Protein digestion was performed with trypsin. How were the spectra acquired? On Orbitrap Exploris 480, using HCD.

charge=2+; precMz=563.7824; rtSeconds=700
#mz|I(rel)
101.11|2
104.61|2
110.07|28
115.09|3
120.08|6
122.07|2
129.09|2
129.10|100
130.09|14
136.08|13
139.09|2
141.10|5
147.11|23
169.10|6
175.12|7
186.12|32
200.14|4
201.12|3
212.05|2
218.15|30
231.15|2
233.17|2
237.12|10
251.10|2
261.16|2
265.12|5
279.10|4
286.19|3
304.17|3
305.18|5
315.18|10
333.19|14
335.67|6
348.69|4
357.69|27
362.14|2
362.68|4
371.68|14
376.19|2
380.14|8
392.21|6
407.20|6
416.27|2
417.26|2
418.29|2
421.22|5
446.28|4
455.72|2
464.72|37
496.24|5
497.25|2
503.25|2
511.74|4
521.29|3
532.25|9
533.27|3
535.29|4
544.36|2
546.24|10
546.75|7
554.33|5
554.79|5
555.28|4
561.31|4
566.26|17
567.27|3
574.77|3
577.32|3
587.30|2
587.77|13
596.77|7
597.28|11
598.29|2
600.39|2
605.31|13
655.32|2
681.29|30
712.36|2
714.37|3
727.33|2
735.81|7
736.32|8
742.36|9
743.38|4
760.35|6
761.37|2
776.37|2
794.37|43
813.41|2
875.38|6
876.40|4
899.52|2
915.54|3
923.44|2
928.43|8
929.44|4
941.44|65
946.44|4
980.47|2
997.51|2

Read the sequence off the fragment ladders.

Precursor at m/z 563.7824 and 2+, hence neutral mass 1125.550 Da.

For the y series, read from the C-terminus and start from water plus a proton (19.018):
y1 147.11: +128.09 = K
y2 218.15: +71.04 = A
y3 305.18: +87.03 = S
y4 392.21: +87.03 = S
y 566.26: +174.05 = a mass that would fit A + C, or S + S
y 681.29: +115.03 = D
y 794.37: +113.08 = L/I
y 941.44: +147.07 = F
Step from the final y ion to the whole peptide (MH+): 185.12 = a mass that would fit G + K

b ladder from the N-terminus, baseline proton = 1.007:
b2 186.12: +185.11 = a mass that would fit G + K
b3 333.19: +147.07 = F
b5 561.31: +228.12 = a mass that would fit D + L/I, or E + V

So far the sequence reads [185.11 Da]FLD[174.05 Da]SSAK, with masses in place of the unread parts. I and L are not distinguished.

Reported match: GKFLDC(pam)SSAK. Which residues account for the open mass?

- GK: calculated 185.116, observed 185.11
- C(pam): calculated 174.046, observed 174.05
Peptide mass: 1125.549 Da (calculated).

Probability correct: 0.90
Peak labels:
101.11  K immonium
120.08  F immonium
129.10  y1-18
130.09  y1-17
147.11  y1
169.10  b2-17
186.12  b2
200.14  y2-18
201.12  y2-17
218.15  y2
305.18  y3
315.18  b3-18
333.19  b3
376.19  internal FLD
392.21  y4
561.31  b5
566.26  y5
681.29  y6
776.37  y7-18
794.37  y7
941.44  y8